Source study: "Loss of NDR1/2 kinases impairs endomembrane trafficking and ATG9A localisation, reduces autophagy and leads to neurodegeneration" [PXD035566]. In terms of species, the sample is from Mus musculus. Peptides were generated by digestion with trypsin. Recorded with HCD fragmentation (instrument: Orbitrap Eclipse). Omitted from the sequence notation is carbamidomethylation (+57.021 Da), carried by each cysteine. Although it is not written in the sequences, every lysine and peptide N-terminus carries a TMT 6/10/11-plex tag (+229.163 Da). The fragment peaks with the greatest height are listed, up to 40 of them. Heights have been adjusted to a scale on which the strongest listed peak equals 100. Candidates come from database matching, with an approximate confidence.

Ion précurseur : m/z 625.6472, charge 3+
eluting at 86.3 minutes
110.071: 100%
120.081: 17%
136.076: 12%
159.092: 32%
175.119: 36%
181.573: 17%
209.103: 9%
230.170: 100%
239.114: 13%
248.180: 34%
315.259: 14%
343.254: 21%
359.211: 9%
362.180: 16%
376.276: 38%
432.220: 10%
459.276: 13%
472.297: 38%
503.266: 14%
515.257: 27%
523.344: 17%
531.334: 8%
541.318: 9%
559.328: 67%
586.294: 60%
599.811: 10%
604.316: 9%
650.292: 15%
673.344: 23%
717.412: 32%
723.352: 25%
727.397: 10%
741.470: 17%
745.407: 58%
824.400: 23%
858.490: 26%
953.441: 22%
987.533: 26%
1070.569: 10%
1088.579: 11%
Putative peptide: IESWLETHAM[Oxidation]QER
Chance of being right: 99%
Modified residues: oxidation on M10
Chemical formula: C78[13C]4H128N21[15N]O26S
Calculated monoisotopic mass: 1873.9195 Da
Explained intensity: 77%
Bond coverage: 10 of 12
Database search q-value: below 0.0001
Organism: Mus musculus
Neutral mass: 1873.920 Da
Residues the ladder does not order: A9-M10, Q11-E12
Interpreted peaks: 110.071 immonium H; 230.170 intact tag; 559.328 b3; 586.294 y5-CH4SO; 745.407 b4; 472.297 b2; 175.119 y1; 717.412 a4; 159.092 immonium W; 515.257 y4-CH4SO; 987.533 b6; 858.490 b5; 723.352 y6-CH4SO; 824.400 y7-CH4SO; 953.441 y8-CH4SO; 343.254 b1; 650.292 y5; 315.259 a1; 239.114 int(TH); 1088.579 b7; 727.397 b4-H2O; 1070.569 b7-H2O; 432.220 y3; 541.318 b3-H2O; 209.103 int(HA); 604.316 b8-H2O++; 531.334 a3